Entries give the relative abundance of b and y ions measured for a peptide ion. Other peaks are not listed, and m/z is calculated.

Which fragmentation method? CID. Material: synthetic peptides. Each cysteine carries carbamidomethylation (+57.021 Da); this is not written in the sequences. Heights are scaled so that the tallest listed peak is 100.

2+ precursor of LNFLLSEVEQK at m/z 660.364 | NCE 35
228.134 = 14 b2
275.171 = 5 y2
375.203 = 36 b3
404.214 = 15 y3
488.287 = 27 b4
503.282 = 16 y4
546.800 = 7 y9^2
601.371 = 38 b5
603.822 = 3 y10^2
632.325 = 20 y5
688.403 = 4 b6
719.357 = 100 y6
817.445 = 6 b7
832.441 = 70 y7
916.514 = 12 b8
945.525 = 36 y8
1045.556 = 8 b9
1092.594 = 42 y9
1173.615 = 12 b10
1206.636 = 2 y10

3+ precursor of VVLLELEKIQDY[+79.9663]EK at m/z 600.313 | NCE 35
199.144 = 5 b2
312.228 = 3 b3
425.312 = 2 b4
502.228 = 3 y7^2
519.185 = 3 y3
554.355 = 2 b5
566.750 = 3 y8^2
583.363 = 1 b10^2
623.292 = 7 y9^2
634.212 = 2 y4
667.439 = 1 b6
687.813 = 9 y10^2
744.355 = 11 y11^2
796.482 = 1 b7
800.897 = 100 y12^2
850.431 = 4 y13^2
924.576 = 1 b8

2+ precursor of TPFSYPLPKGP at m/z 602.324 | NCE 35
173.092 = 7 y2
199.108 = 3 b2
301.187 = 4 y3
346.176 = 12 b3
386.224 = 16 y7^2
398.240 = 100 y4
433.208 = 14 b4
503.274 = 22 y9^2
511.324 = 17 y5
516.282 = 2 b9^2
544.792 = 75 b10^2
551.800 = 29 y10^2
596.271 = 4 b5
608.377 = 32 y6
771.440 = 24 y7
806.408 = 76 b7
858.472 = 25 y8
903.461 = 3 b8
1005.540 = 15 y9
1031.556 = 25 b9
1088.578 = 10 b10

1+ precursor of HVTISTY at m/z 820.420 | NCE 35
237.135 = 37 b2
283.129 = 6 y2
338.182 = 30 b3
370.161 = 28 y3
451.266 = 82 b4
483.245 = 5 y4
538.298 = 78 b5
584.293 = 56 y5
639.346 = 100 b6
683.361 = 9 y6